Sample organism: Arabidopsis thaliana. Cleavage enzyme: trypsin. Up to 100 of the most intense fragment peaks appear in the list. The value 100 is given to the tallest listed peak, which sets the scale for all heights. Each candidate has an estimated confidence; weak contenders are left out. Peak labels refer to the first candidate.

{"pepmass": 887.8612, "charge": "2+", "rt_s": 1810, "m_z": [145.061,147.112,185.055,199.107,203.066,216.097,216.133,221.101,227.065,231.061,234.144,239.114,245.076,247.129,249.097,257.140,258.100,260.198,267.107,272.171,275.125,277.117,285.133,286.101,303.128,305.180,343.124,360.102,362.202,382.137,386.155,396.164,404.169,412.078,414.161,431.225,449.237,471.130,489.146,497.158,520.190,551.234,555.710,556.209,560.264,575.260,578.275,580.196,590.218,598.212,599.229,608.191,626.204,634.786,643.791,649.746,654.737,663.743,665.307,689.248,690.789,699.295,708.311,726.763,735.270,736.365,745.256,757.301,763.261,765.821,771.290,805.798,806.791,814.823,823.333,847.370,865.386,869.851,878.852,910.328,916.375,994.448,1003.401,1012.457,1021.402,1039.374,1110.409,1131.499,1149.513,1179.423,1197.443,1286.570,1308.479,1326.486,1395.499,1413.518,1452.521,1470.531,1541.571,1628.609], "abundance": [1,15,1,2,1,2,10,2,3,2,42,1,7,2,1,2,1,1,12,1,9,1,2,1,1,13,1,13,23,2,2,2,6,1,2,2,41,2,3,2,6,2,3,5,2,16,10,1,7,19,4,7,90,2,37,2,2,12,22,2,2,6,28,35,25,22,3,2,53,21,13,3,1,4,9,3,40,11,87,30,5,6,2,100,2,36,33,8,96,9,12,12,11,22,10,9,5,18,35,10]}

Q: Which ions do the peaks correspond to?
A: 147.112 (y1); 234.144 (y2); 305.180 (y3); 362.202 (y4); 449.237 (y5); 578.275 (y6); 665.307 (y7); 865.386 (y9); 1012.457 (y10); 1149.513 (y11); 575.260 (y11^2); 1286.570 (y12); 643.791 (y12^2); 708.311 (y13^2); 765.821 (y14^2); 823.333 (y15^2); 245.076 (b2); 360.102 (b3); 489.146 (b4); 626.204 (b5); 763.261 (b6); 910.328 (b7); 1039.374 (b8); 520.190 (b8^2); 1110.409 (b9); 555.710 (b9^2); 1197.443 (b10); 599.229 (b10^2); 1326.486 (b11); 663.743 (b11^2); 1413.518 (b12); 1470.531 (b13); 1541.571 (b14); 771.290 (b14^2); 1628.609 (b15); 216.133 (y2-H2O); 431.225 (y5-H2O); 560.264 (y6-H2O); 847.370 (y9-H2O); 994.448 (y10-H2O); 1131.499 (y11-H2O); 634.786 (y12-H2O^2); 757.301 (y14-NH3^2); 227.065 (b2-H2O); 471.130 (b4-H2O); 608.191 (b5-H2O); 745.256 (b6-H2O); 1179.423 (b10-H2O); 590.218 (b10-H2O^2); 1308.479 (b11-H2O); 654.737 (b11-H2O^2); 1395.499 (b12-H2O); 1452.521 (b13-H2O); 726.763 (b13-H2O^2); 805.798 (b15-H2O^2); 598.212 (a5); 735.270 (a6); 878.852 (precursor-H2O^2); 145.061 (int(SG)); 203.066 (int(DD-CO)); 216.097 (int(SGA)); 231.061 (int(DD)); 239.114 (int(EH-CO)); 247.129 (int(HH-CO)); 249.097 (int(EH-H2O)); 257.140 (int(HF-CO)); 267.107 (int(EH)); 275.125 (int(HH)); 277.117 (int(FE)); 285.133 (int(HF)); 303.128 (int(SGAS)); 382.137 (int(DEH)); 386.155 (int(EHH-H2O)); 404.169 (int(EHH)); 497.158 (int(DDEH)); 551.234 (int(EHHF))

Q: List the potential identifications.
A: (+42.01)-SDDEHHFEASESGASK (99%)

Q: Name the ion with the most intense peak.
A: For m/z 1012.457, the assignment is y10: the last 10 residues (FEASESGASK), charge 1+.